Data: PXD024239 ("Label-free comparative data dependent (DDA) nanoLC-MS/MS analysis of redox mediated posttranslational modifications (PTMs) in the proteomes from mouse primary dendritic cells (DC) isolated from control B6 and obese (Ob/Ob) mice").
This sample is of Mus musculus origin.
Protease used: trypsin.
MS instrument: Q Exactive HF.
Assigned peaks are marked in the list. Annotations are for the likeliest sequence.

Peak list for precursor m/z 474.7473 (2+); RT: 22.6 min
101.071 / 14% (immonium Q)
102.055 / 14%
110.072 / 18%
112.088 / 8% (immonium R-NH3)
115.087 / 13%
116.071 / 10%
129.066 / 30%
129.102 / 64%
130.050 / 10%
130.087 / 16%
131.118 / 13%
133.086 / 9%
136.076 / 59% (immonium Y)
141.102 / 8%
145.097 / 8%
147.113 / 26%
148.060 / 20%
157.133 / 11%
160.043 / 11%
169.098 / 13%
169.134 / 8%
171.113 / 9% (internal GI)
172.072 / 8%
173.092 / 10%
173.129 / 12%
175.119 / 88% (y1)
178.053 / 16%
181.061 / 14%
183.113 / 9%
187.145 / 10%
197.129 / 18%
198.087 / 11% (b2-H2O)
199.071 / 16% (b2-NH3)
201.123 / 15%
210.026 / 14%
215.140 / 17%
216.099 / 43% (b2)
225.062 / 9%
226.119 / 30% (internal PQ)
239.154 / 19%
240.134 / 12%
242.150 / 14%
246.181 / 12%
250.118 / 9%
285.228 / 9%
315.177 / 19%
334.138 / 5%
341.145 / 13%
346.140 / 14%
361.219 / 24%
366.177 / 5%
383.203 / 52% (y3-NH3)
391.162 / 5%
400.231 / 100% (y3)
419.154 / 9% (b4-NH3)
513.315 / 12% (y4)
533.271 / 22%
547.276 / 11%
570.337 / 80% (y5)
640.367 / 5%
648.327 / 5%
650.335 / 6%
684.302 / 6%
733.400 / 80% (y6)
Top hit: TNYGIPQR
Estimated confidence: confident
Runners-up: n/a
Modified residues: none; Elemental formula: C41H65N13O13; Calculated monoisotopic mass: 947.4825 Da; Matched intensity: 48%; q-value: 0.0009; Protein: Small ribosomal subunit protein RACK1 (Rack1, P68040); Location: 50-57; Species: Mus musculus; Specificity: one end was not made by the enzyme; Stretches of unproven order: T1-N2, P6-Q7